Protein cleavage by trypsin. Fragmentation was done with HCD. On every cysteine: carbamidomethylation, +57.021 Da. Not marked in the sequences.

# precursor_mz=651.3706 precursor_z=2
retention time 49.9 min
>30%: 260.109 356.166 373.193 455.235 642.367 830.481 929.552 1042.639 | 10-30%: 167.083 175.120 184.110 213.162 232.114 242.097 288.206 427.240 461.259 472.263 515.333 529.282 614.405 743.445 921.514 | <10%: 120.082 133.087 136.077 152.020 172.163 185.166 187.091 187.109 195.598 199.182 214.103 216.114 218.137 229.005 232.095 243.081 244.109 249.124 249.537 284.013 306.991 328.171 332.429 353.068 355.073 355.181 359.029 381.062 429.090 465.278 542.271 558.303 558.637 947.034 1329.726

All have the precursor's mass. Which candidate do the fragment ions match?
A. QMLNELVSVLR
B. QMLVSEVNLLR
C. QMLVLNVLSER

Candidate B: QMLVSEVNLLR. In terms of matched b and y ions, the counts are 7 for A, 12 for B and 8 for C.

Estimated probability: 0.99
Assigned peaks: y7 at 830.481; prec-H2O++ at 642.367; b3-NH3 at 356.166; b2 at 260.109; b3 at 373.193; y8 at 929.552; y9 at 1042.639; b4-NH3 at 455.235; a2 at 232.114; y5 at 614.405; y1 at 175.120; y4 at 515.333; b2-H2O at 242.097; y2 at 288.206; y6 at 743.445; int LV at 213.162; b4 at 472.263; b3-H2O at 355.181; int LV-CO at 185.166; b2-NH3 at 243.081; y8++ at 465.278; b5-NH3 at 542.271; int VS at 187.109